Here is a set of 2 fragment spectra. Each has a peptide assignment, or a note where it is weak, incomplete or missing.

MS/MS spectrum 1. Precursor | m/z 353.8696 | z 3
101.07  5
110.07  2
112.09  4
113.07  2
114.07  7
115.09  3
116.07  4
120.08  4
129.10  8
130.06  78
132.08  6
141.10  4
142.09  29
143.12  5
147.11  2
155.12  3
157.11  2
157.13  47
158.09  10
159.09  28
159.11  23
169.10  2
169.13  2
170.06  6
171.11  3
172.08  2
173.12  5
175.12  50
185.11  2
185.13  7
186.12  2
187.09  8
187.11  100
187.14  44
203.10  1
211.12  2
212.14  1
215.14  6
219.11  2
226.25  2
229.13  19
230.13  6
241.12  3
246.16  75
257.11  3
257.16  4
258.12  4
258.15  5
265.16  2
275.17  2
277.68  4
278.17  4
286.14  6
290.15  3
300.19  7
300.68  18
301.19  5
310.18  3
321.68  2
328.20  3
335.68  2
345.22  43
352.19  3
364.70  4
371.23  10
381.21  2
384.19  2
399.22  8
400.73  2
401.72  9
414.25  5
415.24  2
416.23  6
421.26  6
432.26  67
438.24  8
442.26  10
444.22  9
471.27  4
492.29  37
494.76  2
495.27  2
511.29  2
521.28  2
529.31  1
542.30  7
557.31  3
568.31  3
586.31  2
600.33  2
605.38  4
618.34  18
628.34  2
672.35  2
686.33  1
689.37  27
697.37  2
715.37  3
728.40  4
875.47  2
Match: ALK[Carboxymethyl]AWSVAR - 75%
Marked peaks: 187.11 int. SV, 246.16 y2, 432.26 y4, 175.12 y1, 157.13 a2, 345.22 y3, 159.09 imm W, 689.37 y6, 159.11 int. SV-CO, 229.13 y2-NH3, 618.34 y5, 442.26 b4, 158.09 y1-NH3, 371.23 b3, 444.22 int. K[Carboxymethyl]AW, 438.24 y7²⁺, 185.13 b2, 300.19 int. LK[Carboxymethyl], 230.13 int. AW-CO, 173.12 y3²⁺, 414.25 y4-H2O, 143.12 int. VA-CO, 112.09 imm R-NH3, 258.12 int. AW, 715.37 b6, 328.20 y3-NH3, 557.31 int. LK[Carboxymethyl]AW, 171.11 int. VA, 628.34 b5, 697.37 b6-H2O, 169.10 int. SV-H2O, 875.47 y7, 157.11 y1-H2O, 672.35 y6-NH3

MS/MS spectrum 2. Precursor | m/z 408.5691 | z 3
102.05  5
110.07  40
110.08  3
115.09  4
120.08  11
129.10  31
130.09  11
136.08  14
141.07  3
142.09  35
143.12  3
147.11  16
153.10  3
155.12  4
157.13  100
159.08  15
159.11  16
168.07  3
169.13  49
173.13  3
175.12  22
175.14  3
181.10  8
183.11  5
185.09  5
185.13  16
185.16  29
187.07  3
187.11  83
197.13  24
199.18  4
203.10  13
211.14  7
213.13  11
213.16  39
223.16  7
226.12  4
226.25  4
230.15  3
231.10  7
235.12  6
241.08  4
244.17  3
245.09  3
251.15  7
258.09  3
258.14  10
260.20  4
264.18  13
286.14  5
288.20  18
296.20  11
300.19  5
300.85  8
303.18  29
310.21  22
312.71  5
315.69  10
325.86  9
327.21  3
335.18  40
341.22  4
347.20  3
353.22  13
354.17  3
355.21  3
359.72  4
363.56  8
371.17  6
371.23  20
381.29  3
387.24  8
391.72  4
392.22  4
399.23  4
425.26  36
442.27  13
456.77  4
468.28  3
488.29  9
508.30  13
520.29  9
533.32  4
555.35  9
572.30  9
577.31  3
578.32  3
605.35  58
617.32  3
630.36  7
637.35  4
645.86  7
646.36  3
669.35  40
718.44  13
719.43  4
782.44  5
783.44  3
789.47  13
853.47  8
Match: ALK[Carboxymethyl]ALPM[Oxidation]HIR - 75%
Marked peaks: 157.13 a2, 605.35 y5-CH4SO, 669.35 y5, 110.07 imm H, 335.18 y5²⁺, 425.26 y3, 303.18 y5-CH4SO²⁺, 175.12 y1, 371.23 b3, 288.20 y2, 185.13 b2, 508.30 y4-CH4SO, 353.22 b3-H2O, 718.44 y6-CH4SO, 789.47 y7-CH4SO, 442.27 b4, 213.13 y3²⁺, 520.29 y8²⁺, 572.30 y4, 488.29 y8-CH4SO²⁺, 555.35 b5, 387.24 parent-CH4SO³⁺, 853.47 y7, 359.72 y6-CH4SO²⁺, 391.72 y6²⁺, 468.28 int. K[Carboxymethyl]ALP

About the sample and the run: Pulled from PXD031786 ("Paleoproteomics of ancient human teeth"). Source organism: Homo sapiens. Metaproteomes of ancient human teeth from historic sites were characterised by shotgun proteomics to identify human and microbial proteins and their origins. Several teeth were each analysed as multiple sub-samples, using an iterative database search strategy. Sample conditions: material: ancient tooth. Enzyme: trypsin. Acquisition was done on Orbitrap Exploris 480.